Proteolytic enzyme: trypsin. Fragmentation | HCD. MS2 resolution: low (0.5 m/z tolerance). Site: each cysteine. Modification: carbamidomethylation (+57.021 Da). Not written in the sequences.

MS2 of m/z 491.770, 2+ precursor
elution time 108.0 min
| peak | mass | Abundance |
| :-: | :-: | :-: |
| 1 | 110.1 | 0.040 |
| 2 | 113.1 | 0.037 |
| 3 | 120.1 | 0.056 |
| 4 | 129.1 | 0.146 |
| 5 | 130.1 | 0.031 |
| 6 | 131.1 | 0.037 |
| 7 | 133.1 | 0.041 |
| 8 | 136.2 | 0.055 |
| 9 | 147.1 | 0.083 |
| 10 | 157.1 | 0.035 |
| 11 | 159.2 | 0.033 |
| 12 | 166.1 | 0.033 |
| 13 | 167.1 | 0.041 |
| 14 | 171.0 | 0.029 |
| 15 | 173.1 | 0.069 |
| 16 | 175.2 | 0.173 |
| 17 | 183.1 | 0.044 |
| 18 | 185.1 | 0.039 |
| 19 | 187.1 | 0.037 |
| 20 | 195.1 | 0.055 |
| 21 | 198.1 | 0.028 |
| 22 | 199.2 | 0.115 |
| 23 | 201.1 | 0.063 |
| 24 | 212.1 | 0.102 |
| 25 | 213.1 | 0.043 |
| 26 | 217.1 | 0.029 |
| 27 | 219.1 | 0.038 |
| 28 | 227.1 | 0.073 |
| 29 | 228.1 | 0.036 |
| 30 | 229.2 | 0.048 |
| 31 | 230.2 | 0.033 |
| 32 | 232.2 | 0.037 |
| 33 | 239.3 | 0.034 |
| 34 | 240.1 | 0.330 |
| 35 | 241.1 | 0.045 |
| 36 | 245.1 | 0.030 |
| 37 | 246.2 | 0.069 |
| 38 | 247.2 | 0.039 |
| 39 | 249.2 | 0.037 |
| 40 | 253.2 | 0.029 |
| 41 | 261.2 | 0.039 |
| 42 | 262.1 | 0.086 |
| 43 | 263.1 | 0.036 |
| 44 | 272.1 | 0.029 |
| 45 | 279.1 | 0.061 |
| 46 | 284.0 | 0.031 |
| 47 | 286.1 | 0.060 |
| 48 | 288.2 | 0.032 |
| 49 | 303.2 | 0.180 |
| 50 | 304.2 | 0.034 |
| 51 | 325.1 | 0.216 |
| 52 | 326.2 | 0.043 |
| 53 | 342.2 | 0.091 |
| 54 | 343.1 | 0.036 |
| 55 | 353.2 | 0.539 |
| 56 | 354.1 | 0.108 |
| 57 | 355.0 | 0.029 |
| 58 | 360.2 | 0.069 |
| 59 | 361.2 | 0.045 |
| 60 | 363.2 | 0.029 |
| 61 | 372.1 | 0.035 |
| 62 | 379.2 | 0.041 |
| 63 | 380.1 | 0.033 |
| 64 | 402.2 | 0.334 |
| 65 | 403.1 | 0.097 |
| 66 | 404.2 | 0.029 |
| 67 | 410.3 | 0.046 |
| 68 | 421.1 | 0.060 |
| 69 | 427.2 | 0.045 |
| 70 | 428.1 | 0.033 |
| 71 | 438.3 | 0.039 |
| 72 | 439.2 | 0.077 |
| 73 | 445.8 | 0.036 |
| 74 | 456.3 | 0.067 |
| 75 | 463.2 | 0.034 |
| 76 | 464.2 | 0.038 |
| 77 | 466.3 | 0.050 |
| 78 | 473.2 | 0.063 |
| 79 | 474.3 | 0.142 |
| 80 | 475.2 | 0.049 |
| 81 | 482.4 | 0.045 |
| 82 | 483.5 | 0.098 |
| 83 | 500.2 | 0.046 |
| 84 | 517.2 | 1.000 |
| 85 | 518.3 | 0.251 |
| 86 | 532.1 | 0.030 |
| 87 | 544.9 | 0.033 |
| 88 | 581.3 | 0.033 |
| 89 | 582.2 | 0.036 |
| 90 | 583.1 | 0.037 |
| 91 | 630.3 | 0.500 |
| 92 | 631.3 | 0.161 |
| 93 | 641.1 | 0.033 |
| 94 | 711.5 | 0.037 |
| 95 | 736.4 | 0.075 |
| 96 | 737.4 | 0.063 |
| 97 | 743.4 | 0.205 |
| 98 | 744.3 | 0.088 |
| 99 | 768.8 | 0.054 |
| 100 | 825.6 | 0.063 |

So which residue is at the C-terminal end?
Arginine, symbol R.

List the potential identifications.
(pyro)-QQLLDVQR 0.99

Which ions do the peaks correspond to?
157.1 y1-H2O+
175.2 y1+
212.1 a2+
240.1 b2+
286.1 y2-NH3+
303.2 y2+
325.1 a3+
353.2 b3+
354.1 b3+ M+1
402.2 y3+
403.1 y3+ M+1
466.3 b4+
500.2 y4-NH3+
517.2 y4+
518.3 y4+ M+1
581.3 b5+
630.3 y5+
631.3 y5+ M+1
743.4 y6+
744.3 y6+ M+1

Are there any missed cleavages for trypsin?
No site was missed.

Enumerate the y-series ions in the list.
y1, y2, y3, y4, y5 and y6.

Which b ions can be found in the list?
b2, b3, b4 and b5.

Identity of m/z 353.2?
Identity of m/z 353.2: b3+ - the first 3 residues (QQL), charge 1+.